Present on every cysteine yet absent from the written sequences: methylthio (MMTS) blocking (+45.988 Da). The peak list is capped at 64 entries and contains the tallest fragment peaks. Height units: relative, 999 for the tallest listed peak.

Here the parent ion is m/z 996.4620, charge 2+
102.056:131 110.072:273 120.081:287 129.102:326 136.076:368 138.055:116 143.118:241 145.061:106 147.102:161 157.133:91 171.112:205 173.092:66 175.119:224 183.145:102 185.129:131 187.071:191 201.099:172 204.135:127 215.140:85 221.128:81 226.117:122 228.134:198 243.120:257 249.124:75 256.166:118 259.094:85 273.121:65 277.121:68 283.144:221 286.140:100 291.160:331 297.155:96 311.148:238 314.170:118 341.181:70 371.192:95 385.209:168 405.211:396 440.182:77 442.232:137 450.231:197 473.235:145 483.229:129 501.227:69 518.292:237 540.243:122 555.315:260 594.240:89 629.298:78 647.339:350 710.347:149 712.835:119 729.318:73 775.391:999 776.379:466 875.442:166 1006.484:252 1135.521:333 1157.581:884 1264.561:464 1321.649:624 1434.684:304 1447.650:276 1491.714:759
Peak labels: 204.14 [y2+ +GK], 405.21 [y4+ +NS], 518.29 [y5+ +L], 647.34 [y6+ +E], 776.38 [y7+ +E], 875.44 [y8+ +V], 1006.48 [y9+ +M], 1135.52 [y10+ +E], 1264.56 [y11+ +E], 1434.68 [y13+ +GL], 1491.71 [y14+ +G], 171.11 [b2+ +VA], 228.13 [b3+ +G], 501.23 [b6+ +SGE], 129.10 [y1-H2O+], 297.16 [b4-H2O+], 483.23 [b6-H2O+], 540.24 [b7-H2O+], 710.35 [b9-H2O+], 143.12 [a2+], 473.24 [a6+], 273.12 [internal-AGSG], 102.06 [E immonium]
Top hit: VAGSGEGGLEEMVEELNSGK
Confidence: near certain, 99%
Modified residues: none | Precursor error: -3.0 ppm | Source protein: Drebrin like (DBNL, A0A8V0Z2V6) | Neutral mass: 1990.909 Da

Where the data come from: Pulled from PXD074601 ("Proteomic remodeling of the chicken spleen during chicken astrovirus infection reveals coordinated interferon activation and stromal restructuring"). The biological material was derived from Gallus gallus. Recorded for this sample: strain: specific-pathogen-free White Leghorn; material: spleen; time: 4 days post-infection. The digest was prepared with trypsin. Mass spectrometer used: Q Exactive.